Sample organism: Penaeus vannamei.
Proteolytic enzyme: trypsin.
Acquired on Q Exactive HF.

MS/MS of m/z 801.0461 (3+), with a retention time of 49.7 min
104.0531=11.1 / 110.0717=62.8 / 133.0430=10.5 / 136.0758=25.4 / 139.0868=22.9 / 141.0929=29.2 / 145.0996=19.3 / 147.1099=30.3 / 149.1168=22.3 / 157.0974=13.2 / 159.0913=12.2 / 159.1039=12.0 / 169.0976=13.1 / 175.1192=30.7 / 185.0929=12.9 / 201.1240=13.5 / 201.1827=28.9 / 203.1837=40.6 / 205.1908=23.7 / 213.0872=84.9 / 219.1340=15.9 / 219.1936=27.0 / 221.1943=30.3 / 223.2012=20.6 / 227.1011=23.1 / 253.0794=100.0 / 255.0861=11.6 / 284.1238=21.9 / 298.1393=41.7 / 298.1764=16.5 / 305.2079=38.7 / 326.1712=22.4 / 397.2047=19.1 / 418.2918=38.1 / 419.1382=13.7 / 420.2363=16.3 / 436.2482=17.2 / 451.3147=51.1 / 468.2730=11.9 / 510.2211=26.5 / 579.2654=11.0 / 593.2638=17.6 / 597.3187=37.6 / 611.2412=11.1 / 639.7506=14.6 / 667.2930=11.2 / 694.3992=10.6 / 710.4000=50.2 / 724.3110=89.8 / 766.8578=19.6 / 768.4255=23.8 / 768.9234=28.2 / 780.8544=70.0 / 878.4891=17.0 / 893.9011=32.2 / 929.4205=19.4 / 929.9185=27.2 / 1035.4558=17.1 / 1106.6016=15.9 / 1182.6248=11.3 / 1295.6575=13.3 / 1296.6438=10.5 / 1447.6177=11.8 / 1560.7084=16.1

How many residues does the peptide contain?
Residue count: 17.

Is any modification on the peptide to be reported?
Yes. To be listed: an iTRAQ 8-plex tag on the N-terminus and carbamidomethylation on C3.

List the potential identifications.
[iTRAQ8plex]-MWC[Carbamidomethyl]HEHFDLPEAPDIVT (very high, 99%)

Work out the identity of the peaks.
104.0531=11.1 immonium M / 110.0717=62.8 immonium H / 133.0430=10.5 immonium C(cam) / 136.0758=25.4 n/a / 139.0868=22.9 n/a / 141.0929=29.2 n/a / 145.0996=19.3 n/a / 147.1099=30.3 n/a / 149.1168=22.3 n/a / 157.0974=13.2 n/a / 159.0913=12.2 immonium W / 159.1039=12.0 n/a / 169.0976=13.1 n/a / 175.1192=30.7 n/a / 185.0929=12.9 n/a / 201.1240=13.5 y2-H2O / 201.1827=28.9 n/a / 203.1837=40.6 n/a / 205.1908=23.7 n/a / 213.0872=84.9 n/a / 219.1340=15.9 y2 / 219.1936=27.0 n/a / 221.1943=30.3 n/a / 223.2012=20.6 n/a / 227.1011=23.1 n/a / 253.0794=100.0 n/a / 255.0861=11.6 n/a / 284.1238=21.9 APD internal / 298.1393=41.7 PEA internal / 298.1764=16.5 n/a / 305.2079=38.7 n/a / 326.1712=22.4 DLP internal / 397.2047=19.1 APDI internal / 418.2918=38.1 n/a / 419.1382=13.7 n/a / 420.2363=16.3 n/a / 436.2482=17.2 b1 / 451.3147=51.1 n/a / 468.2730=11.9 n/a / 510.2211=26.5 PEAPD internal / 579.2654=11.0 n/a / 593.2638=17.6 b6 2+ / 597.3187=37.6 y6-H2O / 611.2412=11.1 n/a / 639.7506=14.6 n/a / 667.2930=11.2 n/a / 694.3992=10.6 n/a / 710.4000=50.2 n/a / 724.3110=89.8 b8 2+ / 766.8578=19.6 n/a / 768.4255=23.8 n/a / 768.9234=28.2 n/a / 780.8544=70.0 b9 2+ / 878.4891=17.0 n/a / 893.9011=32.2 b11 2+ / 929.4205=19.4 b12 2+ / 929.9185=27.2 b12 2+ M+1 / 1035.4558=17.1 b14 2+ / 1106.6016=15.9 n/a / 1182.6248=11.3 n/a / 1295.6575=13.3 n/a / 1296.6438=10.5 n/a / 1447.6177=11.8 b8 / 1560.7084=16.1 b9

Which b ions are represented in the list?
b1, b6, b8, b9, b11, b12 and b14.